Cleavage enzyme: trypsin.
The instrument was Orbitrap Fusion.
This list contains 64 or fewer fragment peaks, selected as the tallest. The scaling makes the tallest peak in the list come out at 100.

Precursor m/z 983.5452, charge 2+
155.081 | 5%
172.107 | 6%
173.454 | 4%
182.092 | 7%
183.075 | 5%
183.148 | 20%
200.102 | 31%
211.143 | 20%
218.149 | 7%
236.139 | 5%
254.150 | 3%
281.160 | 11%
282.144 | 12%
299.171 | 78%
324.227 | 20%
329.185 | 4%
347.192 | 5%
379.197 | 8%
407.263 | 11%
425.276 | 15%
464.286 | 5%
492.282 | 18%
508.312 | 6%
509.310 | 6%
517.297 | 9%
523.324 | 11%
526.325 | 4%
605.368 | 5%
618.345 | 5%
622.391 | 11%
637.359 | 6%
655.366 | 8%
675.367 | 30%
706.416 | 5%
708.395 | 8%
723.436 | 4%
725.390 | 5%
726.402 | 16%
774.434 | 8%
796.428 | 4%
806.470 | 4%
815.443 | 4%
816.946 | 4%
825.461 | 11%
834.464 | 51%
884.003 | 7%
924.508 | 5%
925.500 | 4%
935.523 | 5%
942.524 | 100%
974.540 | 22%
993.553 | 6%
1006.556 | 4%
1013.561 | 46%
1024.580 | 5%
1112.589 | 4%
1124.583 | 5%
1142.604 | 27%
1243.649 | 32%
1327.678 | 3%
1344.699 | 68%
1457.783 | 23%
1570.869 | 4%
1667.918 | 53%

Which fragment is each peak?
218.15 y(2), 347.19 y(3), 517.30 y(5), 618.35 y(6), 675.37 y(7), 774.43 y(8), 942.52 y(10), 1013.56 y(11), 1142.60 y(12), 1243.65 y(13), 1344.70 y(14), 1457.78 y(15), 1570.87 y(16), 1667.92 y(17), 834.46 y(17)²⁺, 884.00 y(18)²⁺, 200.10 b(2), 299.17 b(3), 509.31 b(5), 622.39 b(6), 723.44 b(7), 329.19 y(3)-H2O, 924.51 y(10)-H2O, 925.50 y(10)-NH3, 1124.58 y(12)-H2O, 1327.68 y(14)-NH3, 825.46 y(17)-H2O²⁺, 182.09 b(2)-H2O, 183.08 b(2)-NH3, 281.16 b(3)-H2O, 282.14 b(3)-NH3, 379.20 b(4)-NH3, 492.28 b(5)-NH3, 605.37 b(6)-NH3, 706.42 b(7)-NH3, 806.47 b(8)-H2O, 935.52 b(9)-H2O, 1006.56 b(10)-H2O, 172.11 a(2), 974.54 precursor-H2O²⁺, 183.15 PL-CO internal, 211.14 PL internal, 324.23 PLL internal, 425.28 PLLT internal, 526.33 PLLTT internal, 655.37 PLLTTE internal

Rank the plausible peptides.
QAVPLLTTEAPAVGTGIEAK
Certainty: very high, 99%

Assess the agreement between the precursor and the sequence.
Referenced to the computed m/z of 983.5464, the error is -1.2 ppm.